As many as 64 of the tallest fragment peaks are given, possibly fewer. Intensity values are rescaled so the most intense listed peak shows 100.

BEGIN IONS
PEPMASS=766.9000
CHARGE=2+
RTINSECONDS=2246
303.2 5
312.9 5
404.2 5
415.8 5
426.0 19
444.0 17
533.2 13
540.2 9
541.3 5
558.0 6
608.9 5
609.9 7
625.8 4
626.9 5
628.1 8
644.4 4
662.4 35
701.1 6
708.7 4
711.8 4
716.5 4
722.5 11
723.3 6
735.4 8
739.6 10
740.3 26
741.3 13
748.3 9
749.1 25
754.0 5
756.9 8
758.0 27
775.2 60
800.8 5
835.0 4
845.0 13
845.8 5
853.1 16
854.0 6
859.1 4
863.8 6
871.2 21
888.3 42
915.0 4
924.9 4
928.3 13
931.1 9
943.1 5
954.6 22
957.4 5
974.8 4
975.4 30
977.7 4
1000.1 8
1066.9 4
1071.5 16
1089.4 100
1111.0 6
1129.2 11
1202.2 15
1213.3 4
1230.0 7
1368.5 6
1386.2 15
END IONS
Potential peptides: {"GGDTINSIIEETGVK": "99%"}
Elemental formula: C64H109N17O26
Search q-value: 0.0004
From protein: Polyribonucleotide nucleotidyltransferase (pnp, A0A2T5IRH4)
Location: 576-590
Residues whose order the peaks leave open: G1-T4, T12-K15
Fragment matches:
  404.2 y4
  533.2 y5
  662.4 y6
  775.2 y7
  888.3 y8
  975.4 y9
  1089.4 y10
  1202.2 y11
  444.0 b5
  558.0 b6
  871.2 b9
  1000.1 b10
  1129.2 b11
  957.4 y9-H2O
  312.9 b4-H2O
  426.0 b5-H2O
  540.2 b6-H2O
  628.1 b7-NH3
  740.3 b8-H2O
  853.1 b9-H2O
  1213.3 b12-NH3
  1368.5 b14-H2O
  741.3 b8-H2O iso1
  854.0 b9-H2O iso1

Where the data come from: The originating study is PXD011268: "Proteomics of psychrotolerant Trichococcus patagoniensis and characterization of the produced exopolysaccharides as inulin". The biological material was derived from Trichococcus patagoniensis. The proteins were cleaved with trypsin. Instrument: LTQ Orbitrap, CID. Fragment masses are of low resolution, good to about 0.5 m/z.